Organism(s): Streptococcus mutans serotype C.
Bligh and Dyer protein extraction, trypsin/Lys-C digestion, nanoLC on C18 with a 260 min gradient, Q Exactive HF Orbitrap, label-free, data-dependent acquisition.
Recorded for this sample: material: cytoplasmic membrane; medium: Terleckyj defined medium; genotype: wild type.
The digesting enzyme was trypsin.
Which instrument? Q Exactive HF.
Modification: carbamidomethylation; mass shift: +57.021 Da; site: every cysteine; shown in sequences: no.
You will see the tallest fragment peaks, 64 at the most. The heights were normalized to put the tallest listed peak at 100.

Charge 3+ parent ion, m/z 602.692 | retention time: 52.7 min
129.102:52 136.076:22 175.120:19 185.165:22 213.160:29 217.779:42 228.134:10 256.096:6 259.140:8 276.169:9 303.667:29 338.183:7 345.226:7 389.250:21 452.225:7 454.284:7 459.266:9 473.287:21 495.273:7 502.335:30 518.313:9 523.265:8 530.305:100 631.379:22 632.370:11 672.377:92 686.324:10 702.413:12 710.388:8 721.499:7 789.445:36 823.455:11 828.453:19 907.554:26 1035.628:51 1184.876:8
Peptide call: VLLKPAVEGAGVAAGGAVRA
Estimated confidence: fairly high, 90%
Alternatives: none
Modified residues: none
Share of listed intensity explained: 48%
Protein's organism: Streptococcus mutans
Neutral mass: 1805.054 Da
Termini: one end was not made by the enzyme
Order taken from the database: V1-L2, L3-V7, E8-G9, A10-G11, G16-A17, V18-A20
Ions assigned: 530.305 is y6, 672.377 is y8, 1035.628 is b11, 213.160 is b2, 907.554 is b9, 185.165 is a2, 473.287 is y5, 228.134 is AGV internal, 518.313 is b11++, 345.226 is y3, 721.499 is b7, 454.284 is b9++